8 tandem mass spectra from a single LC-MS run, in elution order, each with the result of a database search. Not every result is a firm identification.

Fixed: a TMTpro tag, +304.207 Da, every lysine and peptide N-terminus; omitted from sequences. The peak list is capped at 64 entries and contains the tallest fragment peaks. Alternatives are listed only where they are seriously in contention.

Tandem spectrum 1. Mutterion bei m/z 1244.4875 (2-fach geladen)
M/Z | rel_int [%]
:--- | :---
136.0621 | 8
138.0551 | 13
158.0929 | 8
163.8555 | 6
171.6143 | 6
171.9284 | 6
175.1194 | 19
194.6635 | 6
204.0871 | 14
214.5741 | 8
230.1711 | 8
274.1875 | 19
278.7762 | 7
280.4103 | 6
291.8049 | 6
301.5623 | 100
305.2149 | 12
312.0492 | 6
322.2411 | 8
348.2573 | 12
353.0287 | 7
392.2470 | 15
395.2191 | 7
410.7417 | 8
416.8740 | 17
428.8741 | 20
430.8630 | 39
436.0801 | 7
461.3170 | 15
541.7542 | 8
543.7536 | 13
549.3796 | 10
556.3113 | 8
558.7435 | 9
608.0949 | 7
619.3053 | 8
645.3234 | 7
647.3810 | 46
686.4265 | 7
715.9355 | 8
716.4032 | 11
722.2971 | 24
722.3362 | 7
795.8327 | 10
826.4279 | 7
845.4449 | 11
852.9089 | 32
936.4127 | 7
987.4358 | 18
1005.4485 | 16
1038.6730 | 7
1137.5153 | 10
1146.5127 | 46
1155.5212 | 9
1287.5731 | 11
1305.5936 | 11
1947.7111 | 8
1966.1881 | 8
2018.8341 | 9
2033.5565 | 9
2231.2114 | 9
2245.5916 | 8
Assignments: y1 at 175.1194 | y2 at 274.1875 | y5 at 619.3053 | y8 at 1005.4485 | b1 at 461.3170 | b3 at 647.3810 | y1-NH3 at 158.0929 | y8-H2O at 987.4358 | b4-H3PO4 at 716.4032 | b5-H3PO4 at 845.4449 | whole tag at 305.2149
Likeliest peptide: RADS[Phospho]ES[Phospho]EEDEQESEEVR
Estimated probability: 60%
Also possible: RADS[Phospho]ESEEDEQES[Phospho]EEVR, 30%; RADSES[Phospho]EEDEQES[Phospho]EEVR, 5%
Source protein: Splicing factor C9orf78 homolog (Q3TQI7)
Residues: 12-28

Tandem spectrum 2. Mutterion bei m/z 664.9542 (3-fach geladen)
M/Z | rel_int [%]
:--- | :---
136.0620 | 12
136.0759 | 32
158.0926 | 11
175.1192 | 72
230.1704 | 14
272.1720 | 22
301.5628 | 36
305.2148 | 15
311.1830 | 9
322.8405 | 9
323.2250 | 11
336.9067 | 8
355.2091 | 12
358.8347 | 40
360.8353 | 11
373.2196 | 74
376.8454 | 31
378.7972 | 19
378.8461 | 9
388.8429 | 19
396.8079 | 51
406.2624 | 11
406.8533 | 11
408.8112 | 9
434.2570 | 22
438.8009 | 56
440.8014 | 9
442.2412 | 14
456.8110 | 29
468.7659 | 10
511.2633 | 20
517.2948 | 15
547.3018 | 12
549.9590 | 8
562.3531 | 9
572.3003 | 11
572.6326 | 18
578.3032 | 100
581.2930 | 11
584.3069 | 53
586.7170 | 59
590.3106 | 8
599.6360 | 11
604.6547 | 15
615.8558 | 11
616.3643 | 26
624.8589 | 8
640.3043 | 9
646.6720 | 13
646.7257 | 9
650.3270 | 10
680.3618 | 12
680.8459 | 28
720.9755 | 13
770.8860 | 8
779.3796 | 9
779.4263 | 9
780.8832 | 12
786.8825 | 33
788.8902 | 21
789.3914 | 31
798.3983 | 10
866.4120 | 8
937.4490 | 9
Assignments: y1 at 175.1192 | y3 at 373.2196 | b1 at 434.2570 | b2 at 581.2930 | b3 at 680.3618 | y1-NH3 at 158.0926 | y3-H2O at 355.2091 | y4-H3PO4 at 442.2412 | b2-CH4SO at 517.2948 | b3-CH4SO at 616.3643 | b4-CH4SO at 779.4263 | a1 at 406.2624 | imm. Y at 136.0759 | whole tag at 305.2148
Likeliest peptide: EM[Oxidation]VYASRES[Phospho]S[Phospho]PTR
Estimated probability: 40%
Also possible: EM[Oxidation]VY[Phospho]ASRESS[Phospho]PTR, 30%; EM[Oxidation]VYAS[Phospho]RESS[Phospho]PTR, 25%
Source protein: SRC kinase signaling inhibitor 1 (Srcin1, Q9QWI6)
Residues: 348-360

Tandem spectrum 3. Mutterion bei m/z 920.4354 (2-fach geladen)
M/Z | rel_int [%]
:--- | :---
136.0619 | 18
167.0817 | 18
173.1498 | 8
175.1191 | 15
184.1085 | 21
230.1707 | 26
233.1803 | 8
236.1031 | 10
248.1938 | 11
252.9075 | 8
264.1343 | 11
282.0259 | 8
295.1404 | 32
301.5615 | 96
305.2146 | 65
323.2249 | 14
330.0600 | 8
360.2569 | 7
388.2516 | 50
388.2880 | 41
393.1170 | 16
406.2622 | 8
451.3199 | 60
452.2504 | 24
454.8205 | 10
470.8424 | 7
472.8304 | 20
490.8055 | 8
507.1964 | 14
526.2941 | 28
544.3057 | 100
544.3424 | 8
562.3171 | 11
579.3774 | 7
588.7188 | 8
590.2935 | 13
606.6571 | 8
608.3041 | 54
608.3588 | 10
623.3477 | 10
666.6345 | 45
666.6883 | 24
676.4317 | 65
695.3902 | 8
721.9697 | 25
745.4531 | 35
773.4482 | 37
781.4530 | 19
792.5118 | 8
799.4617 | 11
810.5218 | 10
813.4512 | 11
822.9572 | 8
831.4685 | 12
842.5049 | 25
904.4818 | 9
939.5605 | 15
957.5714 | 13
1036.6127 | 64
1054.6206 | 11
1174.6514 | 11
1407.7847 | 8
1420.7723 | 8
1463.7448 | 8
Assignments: y1 at 451.3199 | y2 at 579.3774 | y3 at 676.4317 | b1 at 452.2504 | y4-H3PO4 at 745.4531 | y5-H3PO4 at 842.5049 | y6-H3PO4 at 939.5605 | y7-H3PO4 at 1036.6127 | b3-H3PO4 at 608.3041 | int. S[Phospho]PQ at 393.1170 | whole tag at 305.2146
Likeliest peptide: M[Oxidation]SS[Phospho]PPPS[Phospho]PQK
Estimated probability: 80%
Also possible: M[Oxidation]S[Phospho]SPPPS[Phospho]PQK, 15%
Source protein: Fibronectin type-III domain-containing protein 3A (Fndc3a, Q8BX90)
Residues: 201-210

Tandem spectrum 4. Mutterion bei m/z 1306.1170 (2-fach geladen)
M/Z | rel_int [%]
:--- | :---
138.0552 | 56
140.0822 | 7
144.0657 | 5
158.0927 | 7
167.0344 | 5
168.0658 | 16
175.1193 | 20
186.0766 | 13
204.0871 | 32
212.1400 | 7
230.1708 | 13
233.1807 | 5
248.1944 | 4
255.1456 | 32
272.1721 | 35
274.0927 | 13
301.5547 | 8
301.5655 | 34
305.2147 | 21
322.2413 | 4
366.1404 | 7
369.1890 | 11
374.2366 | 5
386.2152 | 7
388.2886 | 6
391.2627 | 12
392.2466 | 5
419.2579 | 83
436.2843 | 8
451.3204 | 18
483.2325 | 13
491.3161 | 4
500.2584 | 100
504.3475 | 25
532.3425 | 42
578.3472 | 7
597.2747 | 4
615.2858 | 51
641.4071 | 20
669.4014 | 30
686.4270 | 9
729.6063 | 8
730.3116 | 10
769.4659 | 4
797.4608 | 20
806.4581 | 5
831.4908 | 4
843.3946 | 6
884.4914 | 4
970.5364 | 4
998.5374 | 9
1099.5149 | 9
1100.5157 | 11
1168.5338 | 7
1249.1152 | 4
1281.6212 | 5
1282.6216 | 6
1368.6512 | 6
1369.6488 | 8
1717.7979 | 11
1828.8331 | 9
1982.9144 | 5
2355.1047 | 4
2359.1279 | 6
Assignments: y1 at 175.1193 | y2 at 272.1721 | y3 at 386.2152 | y4 at 500.2584 | y5 at 615.2858 | y6 at 730.3116 | y7 at 843.3946 | y10 at 1099.5149 | b1 at 419.2579 | b2 at 532.3425 | b3 at 669.4014 | b4 at 797.4608 | b5 at 884.4914 | b6 at 998.5374 | y1-NH3 at 158.0927 | y2-NH3 at 255.1456 | y3-NH3 at 369.1890 | y4-NH3 at 483.2325 | y5-H2O at 597.2747 | y11-H3PO4 at 1168.5338 | y12-H3PO4 at 1281.6212 | y13-H3PO4 at 1368.6512 | a1 at 391.2627 | a2 at 504.3475 | a3 at 641.4071 | a4 at 769.4659 | a6 at 970.5364 | whole tag at 305.2147 | y10 isotope at 1100.5157 | y12-H3PO4 isotope at 1282.6216 | y13-H3PO4 isotope at 1369.6488
Likeliest peptide: NLHQSNFSLS[Phospho]GAQIDDNNPR
Estimated probability: 95%
Source protein: Dihydropyrimidinase-related protein 1 (Crmp1, P97427)
Residues: 533-552

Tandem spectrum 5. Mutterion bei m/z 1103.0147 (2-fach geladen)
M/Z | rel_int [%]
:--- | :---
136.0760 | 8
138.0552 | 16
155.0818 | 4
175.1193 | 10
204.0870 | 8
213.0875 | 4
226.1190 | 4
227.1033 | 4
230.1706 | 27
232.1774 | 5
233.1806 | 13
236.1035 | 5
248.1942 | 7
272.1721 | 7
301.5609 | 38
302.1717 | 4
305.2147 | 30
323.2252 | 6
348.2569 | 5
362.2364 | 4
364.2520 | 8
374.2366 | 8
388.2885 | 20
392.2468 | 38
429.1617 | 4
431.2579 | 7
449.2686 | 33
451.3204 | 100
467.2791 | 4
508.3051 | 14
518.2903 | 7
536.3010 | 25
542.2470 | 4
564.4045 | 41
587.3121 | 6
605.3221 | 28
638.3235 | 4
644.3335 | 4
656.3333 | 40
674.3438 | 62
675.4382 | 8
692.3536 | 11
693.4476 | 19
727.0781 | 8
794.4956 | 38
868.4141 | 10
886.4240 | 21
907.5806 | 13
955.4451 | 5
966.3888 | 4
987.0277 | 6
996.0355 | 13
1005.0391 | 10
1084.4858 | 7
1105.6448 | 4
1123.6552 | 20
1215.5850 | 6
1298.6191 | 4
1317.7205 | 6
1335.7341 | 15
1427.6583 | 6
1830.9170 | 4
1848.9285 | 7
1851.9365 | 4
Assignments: y1 at 451.3204 | y2 at 564.4045 | y3 at 693.4476 | y4 at 794.4956 | y5 at 907.5806 | y7 at 1123.6552 | y9 at 1335.7341 | b1 at 392.2468 | b2 at 449.2686 | b3 at 536.3010 | y3-H2O at 675.4382 | y7-H2O at 1105.6448 | y9-H2O at 1317.7205 | b2-H2O at 431.2579 | b3-H2O at 518.2903 | b4-H3PO4 at 605.3221 | a1 at 364.2520 | a3 at 508.3051 | int. PD at 213.0875 | int. PDSE at 429.1617 | int. PDSEI at 542.2470 | whole tag at 305.2147
Likeliest peptide: SGSS[Phospho]S[Phospho]PDSEITELK
Estimated probability: 95%
Source protein: CTP synthase 1 (Ctps1, P70698)
Residues: 571-584

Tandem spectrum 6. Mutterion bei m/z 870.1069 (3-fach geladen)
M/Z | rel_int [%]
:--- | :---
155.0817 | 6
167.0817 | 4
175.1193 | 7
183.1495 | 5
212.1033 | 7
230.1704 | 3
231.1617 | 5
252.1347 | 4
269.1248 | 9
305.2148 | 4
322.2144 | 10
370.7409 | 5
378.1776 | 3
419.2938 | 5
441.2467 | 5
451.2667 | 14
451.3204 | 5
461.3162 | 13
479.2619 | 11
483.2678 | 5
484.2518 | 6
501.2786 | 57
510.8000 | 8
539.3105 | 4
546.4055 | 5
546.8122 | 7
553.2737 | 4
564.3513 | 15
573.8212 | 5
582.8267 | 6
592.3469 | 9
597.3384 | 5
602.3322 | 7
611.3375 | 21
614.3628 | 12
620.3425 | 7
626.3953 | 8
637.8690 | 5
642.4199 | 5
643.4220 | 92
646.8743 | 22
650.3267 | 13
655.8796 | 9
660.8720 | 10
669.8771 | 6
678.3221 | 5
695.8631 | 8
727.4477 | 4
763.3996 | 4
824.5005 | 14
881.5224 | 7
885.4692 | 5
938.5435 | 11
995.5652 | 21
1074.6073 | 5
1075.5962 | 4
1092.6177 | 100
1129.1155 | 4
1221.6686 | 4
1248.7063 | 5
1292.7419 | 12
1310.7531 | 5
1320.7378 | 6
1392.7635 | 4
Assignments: y1 at 175.1193 | y5 at 501.2786 | y6 at 614.3628 | y7 at 727.4477 | y8 at 824.5005 | y9 at 881.5224 | y10 at 938.5435 | y11 at 995.5652 | y12 at 1092.6177 | y12(2+) at 546.8122 | y14 at 1248.7063 | y16 at 1392.7635 | b1 at 461.3162 | b1(2+) at 231.1617 | y5-H2O at 483.2678 | y5-NH3 at 484.2518 | y6-NH3 at 597.3384 | y12-H2O at 1074.6073 | y12-NH3 at 1075.5962 | y21-H3PO4(2+) at 885.4692 | b3-H3PO4 at 643.4220 | b3-H3PO4(2+) at 322.2144 | b4-H3PO4(2+) at 370.7409 | a2 at 546.4055 | int. PG at 155.0817 | int. PGG at 212.1033 | int. PPG at 252.1347 | int. PGGG at 269.1248 | int. PGGGPL at 479.2619 | whole tag at 305.2148
Likeliest peptide: RLS[Phospho]PPGGS[Phospho]GSGVPGGGPLLPTAGR
Estimated probability: 85%
Also possible: RLS[Phospho]PPGGSGS[Phospho]GVPGGGPLLPTAGR, 15%
Source protein: Neuroligin-2 (Nlgn2, Q69ZK9)
Residues: 712-735

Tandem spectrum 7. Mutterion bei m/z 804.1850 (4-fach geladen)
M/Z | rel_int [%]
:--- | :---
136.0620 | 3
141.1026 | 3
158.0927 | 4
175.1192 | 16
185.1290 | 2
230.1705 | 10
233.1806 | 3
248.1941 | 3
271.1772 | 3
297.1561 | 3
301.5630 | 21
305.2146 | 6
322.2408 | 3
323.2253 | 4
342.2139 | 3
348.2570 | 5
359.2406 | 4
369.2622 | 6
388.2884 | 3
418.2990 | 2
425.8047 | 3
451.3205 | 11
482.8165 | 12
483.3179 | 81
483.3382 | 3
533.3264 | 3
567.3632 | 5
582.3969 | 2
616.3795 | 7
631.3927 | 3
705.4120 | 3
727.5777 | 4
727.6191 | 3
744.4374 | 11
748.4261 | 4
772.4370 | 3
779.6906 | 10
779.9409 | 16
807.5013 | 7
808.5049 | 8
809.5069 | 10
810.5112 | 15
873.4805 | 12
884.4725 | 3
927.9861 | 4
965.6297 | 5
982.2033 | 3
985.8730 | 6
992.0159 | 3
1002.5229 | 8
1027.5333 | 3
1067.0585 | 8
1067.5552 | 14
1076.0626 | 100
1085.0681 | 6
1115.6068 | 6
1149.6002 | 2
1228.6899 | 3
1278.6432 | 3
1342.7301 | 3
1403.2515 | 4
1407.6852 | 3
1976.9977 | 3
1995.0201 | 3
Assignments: y1 at 175.1192 | y3 at 359.2406 | y6 at 616.3795 | y7 at 744.4374 | y8 at 873.4805 | y9 at 1002.5229 | y10 at 1115.6068 | y11 at 1228.6899 | y12 at 1342.7301 | b1(2+) at 369.2622 | b2(2+) at 425.8047 | b3 at 965.6297 | b3(2+) at 483.3179 | b5(2+) at 567.3632 | b6(2+) at 631.3927 | y1-NH3 at 158.0927 | y2-NH3 at 271.1772 | y3-NH3 at 342.2139 | y16-H3PO4(2+) at 884.4725 | y18-H3PO4(2+) at 992.0159 | y19-H3PO4(2+) at 1027.5333 | y20-H3PO4(2+) at 1076.0626 | b11-NH3(2+) at 927.9861 | precursor-H3PO4(4+) at 779.6906 | int. IA at 185.1290 | int. PAQ at 297.1561 | whole tag at 305.2146 | precursor-H3PO4(4+) isotope at 779.9409
Likeliest peptide: KLDPAQSAS[Phospho]RENLLEEQGSIALR
Estimated probability: 85%
Also possible: KLDPAQS[Phospho]ASRENLLEEQGSIALR, 15%
Source protein: Spectrin alpha chain, non-erythrocytic 1 (Sptan1, P16546)
Residues: 1023-1045

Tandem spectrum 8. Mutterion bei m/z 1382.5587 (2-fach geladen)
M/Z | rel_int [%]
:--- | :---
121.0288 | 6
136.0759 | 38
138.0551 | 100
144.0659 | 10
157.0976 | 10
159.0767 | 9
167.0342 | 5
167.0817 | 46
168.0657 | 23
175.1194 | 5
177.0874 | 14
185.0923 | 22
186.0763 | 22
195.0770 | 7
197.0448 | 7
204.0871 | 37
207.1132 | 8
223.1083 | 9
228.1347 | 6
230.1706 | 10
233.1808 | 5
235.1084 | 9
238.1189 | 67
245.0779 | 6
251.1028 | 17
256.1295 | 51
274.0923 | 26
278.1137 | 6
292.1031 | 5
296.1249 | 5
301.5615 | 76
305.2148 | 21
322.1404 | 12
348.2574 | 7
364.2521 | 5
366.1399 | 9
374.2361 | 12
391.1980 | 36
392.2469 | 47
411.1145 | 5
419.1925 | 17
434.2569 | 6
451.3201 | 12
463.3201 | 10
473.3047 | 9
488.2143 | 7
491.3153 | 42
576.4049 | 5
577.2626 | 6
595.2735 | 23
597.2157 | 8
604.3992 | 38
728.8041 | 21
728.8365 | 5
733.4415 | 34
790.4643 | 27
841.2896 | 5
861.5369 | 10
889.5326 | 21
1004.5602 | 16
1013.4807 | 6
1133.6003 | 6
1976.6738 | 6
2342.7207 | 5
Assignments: y2 at 177.0874 | y6 at 595.2735 | b1 at 392.2469 | b2 at 491.3153 | b3 at 604.3992 | b4 at 733.4415 | b5 at 790.4643 | b6 at 889.5326 | b7 at 1004.5602 | b8 at 1133.6003 | y2-H2O at 159.0767 | y3-H2O at 322.1404 | y6-H2O at 577.2626 | b2-H2O at 473.3047 | a1 at 364.2521 | a2 at 463.3201 | a3 at 576.4049 | a6 at 861.5369 | int. PSA-H2O at 238.1189 | int. PSA at 256.1295 | int. PSAY at 419.1925 | imm. Y at 136.0759 | whole tag at 305.2148
Likeliest peptide: SVIEGVDEDS[Phospho]DLS[Phospho]DDEPSAYSA
Estimated probability: 85%
Source protein: Lysosomal cobalamin transport escort protein LMBD1 (Lmbrd1, Q8K0B2)
Residues: 516-537

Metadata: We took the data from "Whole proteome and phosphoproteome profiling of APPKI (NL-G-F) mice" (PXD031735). This one is from Mus musculus. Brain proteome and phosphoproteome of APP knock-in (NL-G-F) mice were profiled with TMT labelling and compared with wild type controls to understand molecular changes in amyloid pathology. Conditions of this sample: material: brain. The digest was prepared with trypsin. Setup: Q Exactive HF, HCD.